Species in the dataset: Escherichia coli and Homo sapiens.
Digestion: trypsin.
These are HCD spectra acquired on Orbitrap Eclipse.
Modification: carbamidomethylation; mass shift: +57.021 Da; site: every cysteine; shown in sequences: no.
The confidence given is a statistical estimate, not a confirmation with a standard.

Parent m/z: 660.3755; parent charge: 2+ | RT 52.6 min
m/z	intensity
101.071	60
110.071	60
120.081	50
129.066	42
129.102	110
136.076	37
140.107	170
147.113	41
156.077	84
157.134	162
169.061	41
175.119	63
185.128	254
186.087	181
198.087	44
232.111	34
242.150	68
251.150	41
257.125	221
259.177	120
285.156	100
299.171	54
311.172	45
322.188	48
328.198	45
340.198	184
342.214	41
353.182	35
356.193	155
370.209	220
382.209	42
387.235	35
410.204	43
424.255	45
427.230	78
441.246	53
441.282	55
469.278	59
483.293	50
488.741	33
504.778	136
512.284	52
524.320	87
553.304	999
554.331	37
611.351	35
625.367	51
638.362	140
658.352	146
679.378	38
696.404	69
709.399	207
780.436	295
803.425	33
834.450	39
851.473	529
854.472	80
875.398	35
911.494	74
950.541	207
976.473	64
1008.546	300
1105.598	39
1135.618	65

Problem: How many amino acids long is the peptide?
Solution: 12 residues long.

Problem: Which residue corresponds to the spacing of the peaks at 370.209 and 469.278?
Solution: Gap: 99.069 | Match: valine (V) | Residue mass: 99.068

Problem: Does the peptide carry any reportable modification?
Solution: Yes, specifically propionylation on K10 and propionylation on K11.

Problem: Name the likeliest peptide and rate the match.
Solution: {"IAGQVAAANK(+56.03)K(+56.03)H": 0.90}

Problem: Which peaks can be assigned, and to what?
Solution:
851.473,y_7
780.436,y_6
185.128,b_2
257.125,internal AGQ
370.209,b_4
709.399,y_5
950.541,y_8
340.198,y_2
157.134,a_2
356.193,internal AGQV
638.362,y_4
285.156,internal GQV
524.320,y_3
156.077,y_1
242.150,b_3
1135.618,y_10
110.071,immonium H
101.071,immonium Q
469.278,b_5
441.282,a_5
299.171,internal QVA
441.246,internal AANK(+56.03)
483.293,internal NK(+56.03)K(+56.03)
322.188,y_2-H2O
382.209,y_6-NH3++
342.214,a_4
834.450,y_7-NH3
554.331,internal ANK(+56.03)K(+56.03)
611.351,b_7
353.182,b_4-NH3

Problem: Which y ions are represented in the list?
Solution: y1, y2, y3, y4, y5, y6, y7, y8 and y10.

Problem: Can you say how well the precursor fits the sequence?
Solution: Expected m/z 660.3751; deviation +0.5 ppm.